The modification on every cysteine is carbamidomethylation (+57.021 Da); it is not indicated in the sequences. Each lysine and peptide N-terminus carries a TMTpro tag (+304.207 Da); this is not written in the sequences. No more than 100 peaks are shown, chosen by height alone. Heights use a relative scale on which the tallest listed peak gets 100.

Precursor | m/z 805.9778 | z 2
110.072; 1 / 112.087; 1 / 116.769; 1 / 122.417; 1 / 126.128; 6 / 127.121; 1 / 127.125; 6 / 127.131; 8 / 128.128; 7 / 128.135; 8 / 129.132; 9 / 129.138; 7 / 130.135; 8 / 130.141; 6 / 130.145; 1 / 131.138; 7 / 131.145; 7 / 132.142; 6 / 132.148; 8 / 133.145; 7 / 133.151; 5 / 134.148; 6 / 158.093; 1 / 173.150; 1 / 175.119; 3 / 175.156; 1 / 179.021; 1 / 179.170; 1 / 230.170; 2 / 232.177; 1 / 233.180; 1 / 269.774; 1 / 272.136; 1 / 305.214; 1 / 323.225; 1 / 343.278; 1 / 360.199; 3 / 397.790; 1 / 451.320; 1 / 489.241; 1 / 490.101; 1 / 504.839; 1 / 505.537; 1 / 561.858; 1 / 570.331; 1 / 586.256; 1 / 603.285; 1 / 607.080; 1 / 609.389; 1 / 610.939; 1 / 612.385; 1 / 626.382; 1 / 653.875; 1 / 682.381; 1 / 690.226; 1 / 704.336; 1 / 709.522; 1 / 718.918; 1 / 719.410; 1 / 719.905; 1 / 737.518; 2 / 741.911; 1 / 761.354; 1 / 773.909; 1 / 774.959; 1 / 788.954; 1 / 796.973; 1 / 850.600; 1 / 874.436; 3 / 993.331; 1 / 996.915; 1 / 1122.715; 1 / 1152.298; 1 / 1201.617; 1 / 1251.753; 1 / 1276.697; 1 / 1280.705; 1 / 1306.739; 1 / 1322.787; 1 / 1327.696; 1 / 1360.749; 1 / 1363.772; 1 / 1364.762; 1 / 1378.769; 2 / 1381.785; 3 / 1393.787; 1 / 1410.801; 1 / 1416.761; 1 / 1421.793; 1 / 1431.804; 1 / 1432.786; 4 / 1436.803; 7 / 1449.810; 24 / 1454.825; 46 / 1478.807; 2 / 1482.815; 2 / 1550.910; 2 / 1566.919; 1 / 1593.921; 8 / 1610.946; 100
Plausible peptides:
* KLGTNEANR: 0.80
Precursor neutral mass: 1609.941 Da
Annotated peaks:
112.09  imm(R-17)
126.13  reporter ion
127.12  reporter ion
127.13  reporter ion
127.13  reporter ion
128.13  reporter ion
128.14  reporter ion
129.13  reporter ion
129.14  reporter ion
130.14  reporter ion
130.14  reporter ion
130.15  reporter ion
131.14  reporter ion
131.15  reporter ion
132.14  reporter ion
132.15  reporter ion
133.15  reporter ion
133.15  reporter ion
134.15  reporter ion
158.09  y1-17
175.12  y1
272.14  y2-17
305.21  cleaved tag
360.20  y3
489.24  y4
504.84  b4^2
561.86  b5^2
586.26  y5-17
603.29  y5
626.38  b6^2
704.34  y6
709.52  a1
718.92  b8^2
737.52  b1
761.35  y7
796.97  prec-18^2
850.60  b2
874.44  y8
1122.72  b5
1251.75  b6
1322.79  b7
1610.95  prec

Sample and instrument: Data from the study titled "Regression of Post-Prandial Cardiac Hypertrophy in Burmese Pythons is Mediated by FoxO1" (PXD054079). The sample was sourced from Python bivittatus. Sample details: material: heart ventricle tissue; mixed: pooled feeding timepoints (TMT multiplex). Digest: trypsin. Note that the instrument was Q Exactive HF-X. Charge deconvolution was applied to those fragments whose charge was readable.